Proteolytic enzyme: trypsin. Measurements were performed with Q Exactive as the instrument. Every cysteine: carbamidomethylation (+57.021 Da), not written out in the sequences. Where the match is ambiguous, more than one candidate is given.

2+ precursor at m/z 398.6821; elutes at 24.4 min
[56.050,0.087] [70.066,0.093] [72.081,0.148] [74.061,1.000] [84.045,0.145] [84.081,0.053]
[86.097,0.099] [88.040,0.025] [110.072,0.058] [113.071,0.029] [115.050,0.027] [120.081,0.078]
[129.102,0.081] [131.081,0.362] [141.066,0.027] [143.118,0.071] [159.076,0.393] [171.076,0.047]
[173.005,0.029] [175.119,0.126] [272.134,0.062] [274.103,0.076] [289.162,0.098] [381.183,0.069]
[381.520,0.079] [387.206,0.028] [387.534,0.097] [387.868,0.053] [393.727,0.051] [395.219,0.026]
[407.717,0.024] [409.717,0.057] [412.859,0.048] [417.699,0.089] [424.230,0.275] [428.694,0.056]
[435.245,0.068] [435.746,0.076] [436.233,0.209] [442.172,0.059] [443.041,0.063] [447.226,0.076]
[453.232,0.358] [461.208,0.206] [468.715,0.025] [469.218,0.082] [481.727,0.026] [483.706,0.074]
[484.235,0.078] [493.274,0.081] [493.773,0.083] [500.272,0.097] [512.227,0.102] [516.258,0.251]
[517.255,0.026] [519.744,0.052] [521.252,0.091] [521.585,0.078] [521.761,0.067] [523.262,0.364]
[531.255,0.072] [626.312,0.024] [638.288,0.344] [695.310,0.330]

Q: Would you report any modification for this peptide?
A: Negative.

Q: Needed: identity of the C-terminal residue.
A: R = arginine.

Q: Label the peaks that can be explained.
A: 74.06 -> a1, 88.04 -> Imm-D, 120.08 -> Imm-F, 131.08 -> a2, 141.07 -> b2-H2O, 159.08 -> b2, 175.12 -> y1, 272.13 -> y2-NH3, 274.10 -> b3, 289.16 -> y2, 436.23 -> y3, 523.26 -> y4, 638.29 -> y5, 695.31 -> y6

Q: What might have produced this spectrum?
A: TGDSFNR [0.99]